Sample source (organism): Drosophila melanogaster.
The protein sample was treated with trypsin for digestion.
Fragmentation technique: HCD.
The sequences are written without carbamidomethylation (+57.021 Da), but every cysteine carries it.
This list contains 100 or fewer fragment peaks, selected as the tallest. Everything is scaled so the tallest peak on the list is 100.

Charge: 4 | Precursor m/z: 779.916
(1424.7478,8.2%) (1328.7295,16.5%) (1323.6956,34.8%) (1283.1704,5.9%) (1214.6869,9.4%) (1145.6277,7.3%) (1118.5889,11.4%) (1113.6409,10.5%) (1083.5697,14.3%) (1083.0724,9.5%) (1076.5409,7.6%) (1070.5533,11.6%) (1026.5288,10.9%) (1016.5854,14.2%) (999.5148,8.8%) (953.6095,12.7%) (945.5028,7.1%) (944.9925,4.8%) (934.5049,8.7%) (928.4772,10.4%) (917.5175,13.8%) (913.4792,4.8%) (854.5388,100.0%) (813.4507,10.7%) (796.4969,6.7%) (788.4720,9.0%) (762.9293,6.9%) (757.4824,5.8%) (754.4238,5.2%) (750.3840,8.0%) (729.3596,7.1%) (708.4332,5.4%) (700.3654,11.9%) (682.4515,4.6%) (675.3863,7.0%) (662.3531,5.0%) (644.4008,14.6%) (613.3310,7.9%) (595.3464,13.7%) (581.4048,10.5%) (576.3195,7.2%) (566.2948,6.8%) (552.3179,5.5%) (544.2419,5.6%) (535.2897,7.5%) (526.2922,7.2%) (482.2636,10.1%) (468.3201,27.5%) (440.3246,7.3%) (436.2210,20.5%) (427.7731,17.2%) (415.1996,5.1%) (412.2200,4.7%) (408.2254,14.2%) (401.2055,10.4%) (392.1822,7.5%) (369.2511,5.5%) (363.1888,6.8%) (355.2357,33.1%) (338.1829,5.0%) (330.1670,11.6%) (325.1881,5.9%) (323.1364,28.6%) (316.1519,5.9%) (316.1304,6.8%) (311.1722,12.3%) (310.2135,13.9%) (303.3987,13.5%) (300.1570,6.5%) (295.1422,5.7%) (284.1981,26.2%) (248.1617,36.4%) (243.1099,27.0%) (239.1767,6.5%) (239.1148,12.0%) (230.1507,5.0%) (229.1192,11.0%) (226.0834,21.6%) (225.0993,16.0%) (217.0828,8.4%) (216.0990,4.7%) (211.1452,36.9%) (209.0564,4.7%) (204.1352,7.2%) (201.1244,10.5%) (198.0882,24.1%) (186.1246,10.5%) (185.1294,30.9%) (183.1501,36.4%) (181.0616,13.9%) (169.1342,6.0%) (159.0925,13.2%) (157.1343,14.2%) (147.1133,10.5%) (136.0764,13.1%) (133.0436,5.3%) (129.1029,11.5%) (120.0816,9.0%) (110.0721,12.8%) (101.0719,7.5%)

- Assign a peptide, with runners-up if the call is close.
  QNPLVTDLALYDIVHTPGVAADLSHIDTK [0.99]

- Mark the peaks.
  a1 = 101.0719, imm. H = 110.0721, y1-H2O = 129.1029, imm. Y = 136.0764, y1 = 147.1133, b2-H2O = 225.0993, b2-NH3 = 226.0834, y2-H2O = 230.1507, b2 = 243.1099, y2 = 248.1617, int(DLA) = 300.1570, int(PLV) = 310.2135, int(VTD) = 316.1519, b3-NH3 = 323.1364, int(NPL) = 325.1881, int(TDL) = 330.1670, int(VHT) = 338.1829, y3 = 363.1888, int(LYD) = 392.1822, int(TDLA) = 401.2055, b4-NH3 = 436.2210, int(PLVTD) = 526.2922, b5-NH3 = 535.2897, b5 = 552.3179, y5 = 613.3310, y13²⁺ = 662.3531, y6 = 700.3654, b7-H2O = 750.3840, y7 = 813.4507, y8 = 928.4772, b9-H2O = 934.5049, y18²⁺ = 944.9925, y9 = 999.5148, y19²⁺ = 1026.5288, y10 = 1070.5533, y20²⁺ = 1083.0724, y20²⁺ M+1 = 1083.5697, y21²⁺ = 1118.5889, y24²⁺ = 1283.1704, y13 = 1323.6956, y14 = 1424.7478

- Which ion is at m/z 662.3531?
  The ion at m/z 662.3531 is y13²⁺, corresponding to the last 13 residues (PGVAADLSHIDTK), charge 2+.

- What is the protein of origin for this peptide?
  Malate dehydrogenase, mitochondrial (Mdh2, Q9VEB1), residues 46 to 74.

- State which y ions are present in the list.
  y1, y2, y3, y5, y6, y7, y8, y9, y10, y13, y14, y18, y19, y20, y21 and y24.

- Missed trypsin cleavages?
  No missed cleavages.